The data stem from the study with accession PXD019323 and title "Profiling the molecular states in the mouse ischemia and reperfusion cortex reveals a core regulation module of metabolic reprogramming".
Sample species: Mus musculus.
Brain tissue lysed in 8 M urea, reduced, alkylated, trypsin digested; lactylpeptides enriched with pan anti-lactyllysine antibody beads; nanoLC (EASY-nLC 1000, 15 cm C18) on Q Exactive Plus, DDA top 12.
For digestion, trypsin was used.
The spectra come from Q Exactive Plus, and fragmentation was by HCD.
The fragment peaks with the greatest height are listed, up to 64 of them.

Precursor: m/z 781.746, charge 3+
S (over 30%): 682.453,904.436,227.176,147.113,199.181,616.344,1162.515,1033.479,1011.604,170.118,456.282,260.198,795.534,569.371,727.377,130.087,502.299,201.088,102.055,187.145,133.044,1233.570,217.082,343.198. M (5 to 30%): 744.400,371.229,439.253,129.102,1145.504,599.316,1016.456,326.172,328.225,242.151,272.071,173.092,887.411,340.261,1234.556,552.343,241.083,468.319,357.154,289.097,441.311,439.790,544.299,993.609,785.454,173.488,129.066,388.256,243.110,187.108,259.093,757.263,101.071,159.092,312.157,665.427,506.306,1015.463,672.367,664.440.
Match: LLIQK[hydroxyisobutyryl]LTDVAEEC[Carbamidomethyl]QNNQLK, 90%
Formula: C100H171N27O35S
Monoisotopic mass: 2342.2152 Da
Backbone bonds with an ion: 16 of 18
Neutral mass: 2342.216 Da
Order taken from the database: T7-D8
Annotation:
| m/z | ion |
|---|---|
| 101.071 | immonium Q |
| 102.055 | immonium E |
| 129.102 | y1-18 |
| 130.087 | y1-17 |
| 133.044 | immonium C(cam) |
| 147.113 | y1 |
| 173.092 | int(AE-28) |
| 199.181 | a2 |
| 201.088 | int(AE) |
| 217.082 | int(TD) |
| 227.176 | b2 |
| 241.083 | int(EE-18) |
| 242.151 | int(IQ) |
| 243.110 | int(QN) |
| 259.093 | int(EE) |
| 260.198 | y2 |
| 289.097 | int(C[Carbamidomethyl]Q) |
| 328.225 | int(K[hydroxyisobutyryl]L) |
| 340.261 | b3 |
| 343.198 | int(QK[hydroxyisobutyryl]) |
| 357.154 | int(QNN) |
| 371.229 | y3-17 |
| 388.256 | y3 |
| 439.790 | b7-18^2 |
| 456.282 | int(IQK[hydroxyisobutyryl]) |
| 468.319 | b4 |
| 502.299 | y4 |
| 506.306 | b8^2 |
| 544.299 | int(K[hydroxyisobutyryl]LTD) |
| 569.371 | int(LIQK[hydroxyisobutyryl]) |
| 599.316 | y5-17 |
| 616.344 | y5 |
| 664.440 | b5-18 |
| 665.427 | b5-17 |
| 682.453 | b5 |
| 727.377 | y6-17 |
| 744.400 | y6 |
| 795.534 | b6 |
| 887.411 | y7-17 |
| 904.436 | y7 |
| 993.609 | b8-18 |
| 1011.604 | b8 |
| 1015.463 | y8-18 |
| 1016.456 | y8-17 |
| 1033.479 | y8 |
| 1145.504 | y9-17 |
| 1162.515 | y9 |
| 1233.570 | y10 |